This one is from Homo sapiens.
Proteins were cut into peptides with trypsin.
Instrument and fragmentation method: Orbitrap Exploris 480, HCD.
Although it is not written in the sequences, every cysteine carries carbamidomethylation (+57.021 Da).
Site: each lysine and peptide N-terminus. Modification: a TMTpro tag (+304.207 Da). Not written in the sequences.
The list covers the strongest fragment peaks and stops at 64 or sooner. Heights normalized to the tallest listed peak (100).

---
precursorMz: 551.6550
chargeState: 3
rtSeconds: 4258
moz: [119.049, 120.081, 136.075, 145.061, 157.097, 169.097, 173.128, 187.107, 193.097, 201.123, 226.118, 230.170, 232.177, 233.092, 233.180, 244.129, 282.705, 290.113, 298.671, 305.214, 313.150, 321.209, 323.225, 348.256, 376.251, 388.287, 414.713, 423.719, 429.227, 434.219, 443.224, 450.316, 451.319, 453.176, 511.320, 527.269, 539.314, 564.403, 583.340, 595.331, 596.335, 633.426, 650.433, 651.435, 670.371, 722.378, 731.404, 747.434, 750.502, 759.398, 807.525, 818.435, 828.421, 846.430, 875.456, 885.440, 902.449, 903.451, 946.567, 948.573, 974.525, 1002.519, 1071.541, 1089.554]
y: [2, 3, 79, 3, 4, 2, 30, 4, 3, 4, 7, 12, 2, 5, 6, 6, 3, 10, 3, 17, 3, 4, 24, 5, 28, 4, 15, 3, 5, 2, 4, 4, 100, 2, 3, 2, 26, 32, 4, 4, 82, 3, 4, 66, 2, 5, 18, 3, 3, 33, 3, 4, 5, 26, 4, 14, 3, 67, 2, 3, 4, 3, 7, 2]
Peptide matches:
  AYGYSGVSLK 99%
Modifications: only the fixed ones
Error: +0.1 ppm
Cleavages seen: 9 of 9
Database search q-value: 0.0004
Protein's organism: Homo sapiens
Order not fixed by the main ion series: none
Fragment assignments:
451.319,y1
596.335,b3
136.075,imm. Y
903.451,b6
651.435,y3
759.398,b4
564.403,y2
173.128,int SL-CO
376.251,b1
539.314,b2
846.430,b5
731.404,a4
305.214,whole tag
885.440,b6-H2O
1071.541,b8-H2O
226.118,int SGV-H2O
244.129,int SGV
348.256,a1
828.421,b5-H2O
187.107,int VS
201.123,int SL
818.435,a5
157.097,int GV
974.525,a7
875.456,a6
807.525,y5
511.320,a2
633.426,y3-H2O
145.061,int SG
282.705,y2++
1002.519,b7
750.502,y4
169.097,int VS-H2O
1089.554,b8